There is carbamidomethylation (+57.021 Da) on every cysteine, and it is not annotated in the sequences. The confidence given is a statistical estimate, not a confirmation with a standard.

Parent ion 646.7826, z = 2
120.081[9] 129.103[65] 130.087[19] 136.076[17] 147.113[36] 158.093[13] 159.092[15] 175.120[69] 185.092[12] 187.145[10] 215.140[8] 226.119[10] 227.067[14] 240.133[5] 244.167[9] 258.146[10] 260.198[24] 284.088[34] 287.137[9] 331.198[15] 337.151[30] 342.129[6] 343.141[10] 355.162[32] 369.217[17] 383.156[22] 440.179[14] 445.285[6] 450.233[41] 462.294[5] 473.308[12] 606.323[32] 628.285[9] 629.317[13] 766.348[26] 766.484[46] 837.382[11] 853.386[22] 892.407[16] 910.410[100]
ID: EN[Ammonia-loss]GVGSCGVSSTR
Confidence in the match: leaning
Other contenders: none
Precursor neutral mass: 1291.551 Da
Annotation: y9 at 910.410 | y1 at 175.120 | y4 at 450.233 | b3 at 284.088 | y6 at 606.323 | a4 at 355.162 | y7 at 766.348 | b4 at 383.156 | y8 at 853.386 | y9-18 at 892.407 | b5 at 440.179 | b2 at 227.067 | y1-17 at 158.093

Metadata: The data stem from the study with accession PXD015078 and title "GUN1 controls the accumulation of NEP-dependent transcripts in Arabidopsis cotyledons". The sample was obtained from Arabidopsis thaliana. Sample details: strain: Col-0; genotype: wild type; material: seedlings (cotyledons); treatment: none (no lincomycin); time: 6 days after sowing; extract: soluble protein fraction. Protein digestion was performed with trypsin. Spectra were acquired on Q Exactive.